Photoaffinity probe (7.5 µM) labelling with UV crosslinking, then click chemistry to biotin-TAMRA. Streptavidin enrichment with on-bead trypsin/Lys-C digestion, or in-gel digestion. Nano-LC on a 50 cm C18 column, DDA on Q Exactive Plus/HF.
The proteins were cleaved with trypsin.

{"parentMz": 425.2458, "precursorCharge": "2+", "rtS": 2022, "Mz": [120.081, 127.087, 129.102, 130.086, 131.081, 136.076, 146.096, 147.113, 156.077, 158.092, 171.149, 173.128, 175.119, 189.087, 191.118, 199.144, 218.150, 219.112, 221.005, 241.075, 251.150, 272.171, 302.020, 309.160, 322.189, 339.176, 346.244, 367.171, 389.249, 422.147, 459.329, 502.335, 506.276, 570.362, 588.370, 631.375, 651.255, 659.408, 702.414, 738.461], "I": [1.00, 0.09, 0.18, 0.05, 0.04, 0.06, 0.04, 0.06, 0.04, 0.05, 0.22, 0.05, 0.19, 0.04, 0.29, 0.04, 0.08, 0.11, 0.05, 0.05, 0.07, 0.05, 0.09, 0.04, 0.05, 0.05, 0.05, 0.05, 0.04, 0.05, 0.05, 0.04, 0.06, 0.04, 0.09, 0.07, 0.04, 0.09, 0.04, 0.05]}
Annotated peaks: 120.081 imm. F, 129.102 y(1)-H2O, 130.086 y(1)-NH3, 147.113 y(1), 191.118 a(2), 218.150 y(2), 219.112 b(2), 389.249 y(3), 502.335 y(4), 631.375 y(5), 702.414 y(6)
ID: FAELK(carb)AK (confidence 60%); alternatively (carb)-FAELKAK (confidence 20%); alternatively other (confidence 20%)